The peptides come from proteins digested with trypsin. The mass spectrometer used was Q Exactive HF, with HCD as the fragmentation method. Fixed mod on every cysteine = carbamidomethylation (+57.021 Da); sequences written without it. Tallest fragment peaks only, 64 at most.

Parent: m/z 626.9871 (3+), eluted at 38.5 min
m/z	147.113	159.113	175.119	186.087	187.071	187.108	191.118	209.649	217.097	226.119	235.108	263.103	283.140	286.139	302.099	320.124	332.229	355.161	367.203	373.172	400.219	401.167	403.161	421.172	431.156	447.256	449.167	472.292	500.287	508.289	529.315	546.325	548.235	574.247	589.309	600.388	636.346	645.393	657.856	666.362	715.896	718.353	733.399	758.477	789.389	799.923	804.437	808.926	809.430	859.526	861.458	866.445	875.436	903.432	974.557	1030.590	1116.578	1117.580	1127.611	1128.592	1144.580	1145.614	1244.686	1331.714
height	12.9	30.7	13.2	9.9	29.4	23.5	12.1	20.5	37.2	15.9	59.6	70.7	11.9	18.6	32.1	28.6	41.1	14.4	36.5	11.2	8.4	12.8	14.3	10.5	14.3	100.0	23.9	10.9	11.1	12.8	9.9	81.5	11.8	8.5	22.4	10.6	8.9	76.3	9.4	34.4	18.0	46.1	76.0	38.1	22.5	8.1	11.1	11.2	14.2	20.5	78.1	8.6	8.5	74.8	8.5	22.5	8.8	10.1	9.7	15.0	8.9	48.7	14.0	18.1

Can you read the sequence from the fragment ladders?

The precursor, m/z 626.9871 with charge state 3+, has neutral mass 1877.939 Da.

In the y series, reading runs from the C-terminus and begins at water plus a proton (19.018):
y1 147.113: +128.095 = K
y3 332.229: +185.116 = a gap, perhaps G + K
y4 447.256: +115.027 = a gap consistent with D
y5 546.325: +99.069 = V
y6 645.393: +99.068 = V
y7 758.477: +113.084 = L/I
y8 859.526: +101.049 = T
y10 1030.590: +171.064 = a gap, perhaps G + N
y11 1145.614: +115.024 = D
y12 1244.686: +99.072 = V
y13 1331.714: +87.028 = S
Spacing between the final y ion and MH+: 547.23 = an unassigned stretch

b ladder as read from the N-terminus, with a proton (1.007) as the base:
b2 263.103: +262.096 = a gap, perhaps D + F, or M + M
b3 320.124: +57.021 = G
b4 449.167: +129.043 = E
b5 548.235: +99.068 = V

Together the steps give [gap 262.096]GEVSVD[gap 171.064]TLVV[gap 115.027][gap 185.116]K, with each open stretch written as its mass. Leu and Ile weigh the same, so both are written L.

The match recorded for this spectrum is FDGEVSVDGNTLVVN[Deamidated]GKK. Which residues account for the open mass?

The gap of 262.096 is FD, calculated 262.095.
The gap of 171.064 is GN, calculated 171.064.
The gap of 115.027 is N[Deamidated], calculated 115.027.
The gap of 185.116 is GK, calculated 185.116.
Peptide mass: 1877.937 Da (calculated).

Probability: 0.99
Marked peaks: 147.113 y(1); 332.229 y(3); 447.256 y(4); 546.325 y(5); 645.393 y(6); 758.477 y(7); 859.526 y(8); 1030.590 y(10); 1145.614 y(11); 1244.686 y(12); 1331.714 y(13); 666.362 y(13)++; 715.896 y(14)++; 808.926 y(16)++; 866.445 y(17)++; 263.103 b(2); 320.124 b(3); 449.167 b(4); 548.235 b(5); 1127.611 y(11)-H2O; 1128.592 y(11)-NH3; 799.923 y(16)-H2O++; 431.156 b(4)-H2O; 235.108 a(2); 421.172 a(4); 159.113 int. VS-CO; 187.071 int. GE; 187.108 int. VS; 286.139 int. GEV; 302.099 int. DGE; 373.172 int. GEVS; 400.219 int. VN[Deamidated]GK; 401.167 int. DGEV; 809.430 y(16)++ isotope